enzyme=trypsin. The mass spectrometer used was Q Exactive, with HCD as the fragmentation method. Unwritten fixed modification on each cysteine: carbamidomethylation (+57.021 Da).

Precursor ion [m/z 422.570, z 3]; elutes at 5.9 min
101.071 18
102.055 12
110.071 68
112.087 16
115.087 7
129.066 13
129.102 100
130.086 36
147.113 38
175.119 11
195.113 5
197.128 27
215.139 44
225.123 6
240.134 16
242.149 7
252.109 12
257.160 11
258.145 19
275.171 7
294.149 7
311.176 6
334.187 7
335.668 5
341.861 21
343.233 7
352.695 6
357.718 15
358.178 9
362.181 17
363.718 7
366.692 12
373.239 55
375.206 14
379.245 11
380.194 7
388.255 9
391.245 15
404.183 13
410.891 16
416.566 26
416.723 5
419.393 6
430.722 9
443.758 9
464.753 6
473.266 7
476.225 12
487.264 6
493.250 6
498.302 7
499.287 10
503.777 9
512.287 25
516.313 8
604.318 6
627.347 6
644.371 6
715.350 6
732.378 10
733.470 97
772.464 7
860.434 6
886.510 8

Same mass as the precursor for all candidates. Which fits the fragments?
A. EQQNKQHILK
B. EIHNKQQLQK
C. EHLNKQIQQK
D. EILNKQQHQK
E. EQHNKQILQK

B
The b and y ions that match come to 1 for A, 10 for B, 8 for C, 3 for D and 4 for E.

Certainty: near certain
Explained peaks: 129.102 y1-H2O; 110.071 immonium H; 215.139 a2; 147.113 y1; 130.086 y1-NH3; 416.566 precursor-H2O^3; 512.287 y8^2; 341.861 y8^3; 258.145 y2-NH3; 101.071 immonium Q; 362.181 b3-H2O; 476.225 b4-H2O; 366.692 b6-H2O^2; 102.055 a1; 252.109 int(HN); 257.160 y2-H2O; 732.378 b6-H2O; 499.287 y4-NH3; 503.777 y8-NH3^2; 443.758 y7^2; 430.722 b7-H2O^2; 388.255 y3; 516.313 y4; 886.510 y7; 242.149 int(QL); 275.171 y2; 498.302 y4-H2O; 380.194 b3; 772.464 y6; 644.371 y5; 860.434 b7-H2O; 604.318 b5-H2O; 627.347 y5-NH3; 487.264 b8-H2O^2; 225.123 b2-H2O